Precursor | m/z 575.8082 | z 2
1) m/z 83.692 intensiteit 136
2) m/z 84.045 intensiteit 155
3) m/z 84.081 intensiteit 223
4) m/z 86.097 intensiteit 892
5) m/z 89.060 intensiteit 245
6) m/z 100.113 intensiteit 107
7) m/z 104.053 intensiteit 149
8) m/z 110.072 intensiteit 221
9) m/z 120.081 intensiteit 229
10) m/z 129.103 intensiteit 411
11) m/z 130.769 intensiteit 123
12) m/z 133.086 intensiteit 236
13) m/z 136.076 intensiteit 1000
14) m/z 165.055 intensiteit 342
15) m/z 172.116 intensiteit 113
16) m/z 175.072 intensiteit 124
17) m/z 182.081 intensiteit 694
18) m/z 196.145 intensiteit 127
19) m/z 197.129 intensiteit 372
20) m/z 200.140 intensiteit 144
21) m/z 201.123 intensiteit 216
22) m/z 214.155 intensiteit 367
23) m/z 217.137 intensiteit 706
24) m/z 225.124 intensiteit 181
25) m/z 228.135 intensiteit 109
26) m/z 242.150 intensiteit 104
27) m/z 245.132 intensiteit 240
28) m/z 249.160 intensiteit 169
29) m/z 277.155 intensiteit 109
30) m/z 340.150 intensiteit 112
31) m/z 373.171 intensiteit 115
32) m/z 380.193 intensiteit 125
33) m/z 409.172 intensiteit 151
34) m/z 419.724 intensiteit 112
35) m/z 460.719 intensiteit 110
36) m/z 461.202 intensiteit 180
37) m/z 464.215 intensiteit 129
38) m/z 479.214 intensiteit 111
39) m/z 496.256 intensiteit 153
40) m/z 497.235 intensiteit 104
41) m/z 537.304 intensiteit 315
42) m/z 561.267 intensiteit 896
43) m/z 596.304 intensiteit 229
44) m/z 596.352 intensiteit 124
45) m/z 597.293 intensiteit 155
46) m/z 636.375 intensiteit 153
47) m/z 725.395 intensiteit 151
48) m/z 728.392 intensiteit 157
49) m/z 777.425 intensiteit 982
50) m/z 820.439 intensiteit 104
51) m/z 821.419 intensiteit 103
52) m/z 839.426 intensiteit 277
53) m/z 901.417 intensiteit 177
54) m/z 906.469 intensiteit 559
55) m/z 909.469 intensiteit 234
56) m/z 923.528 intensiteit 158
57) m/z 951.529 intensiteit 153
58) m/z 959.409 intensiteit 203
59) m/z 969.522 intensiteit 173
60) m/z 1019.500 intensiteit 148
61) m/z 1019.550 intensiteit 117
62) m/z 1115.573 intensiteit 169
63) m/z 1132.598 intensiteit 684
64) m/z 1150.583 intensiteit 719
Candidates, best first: {"QLDSAVKNLY": "highly likely"}
Mods: none; Elemental formula: C51H83N13O17; Intensity explained: 34%; Cleavages seen: 4 of 9; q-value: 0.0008; Protein match: Zinc finger protein 215 (ZNF215, Q9UL58); Species: Homo sapiens; Observed mass: 1149.602 Da
Peak labels:
y1	182.081
y4	537.304
y5	636.375
y8	909.469
b2	242.150
y2-H2O	277.155
b2-NH3	225.124
b3-NH3	340.150
b5-H2O	497.235
b6-H2O	596.304
b6-NH3	597.293
b8-NH3	839.426
b8-H2O++	419.724
b9-H2O	951.529
a2	214.155
int(DSAV)	373.171
Imm-Q-NH3	84.045
Imm-K-NH3	84.081
Imm-L/I	86.097
Imm-Y	136.076
Probably co-isolated: MIEPRTLQY (2+), giving b2 245.132, y6 777.425, y7 906.469, b8 969.522, y8 1019.550

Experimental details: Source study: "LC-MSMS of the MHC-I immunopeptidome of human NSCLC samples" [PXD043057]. The sample originates from Homo sapiens. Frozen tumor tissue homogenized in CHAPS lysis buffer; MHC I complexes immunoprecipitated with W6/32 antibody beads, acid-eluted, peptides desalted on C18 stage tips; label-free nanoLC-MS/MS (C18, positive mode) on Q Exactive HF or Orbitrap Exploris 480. Recorded for this sample: material: lung tumor tissue; clinical group: non-small cell lung carcinoma; extract: MHC class I immunoprecipitation (W6/32), eluted peptides. Digestion protocol: none (no protease).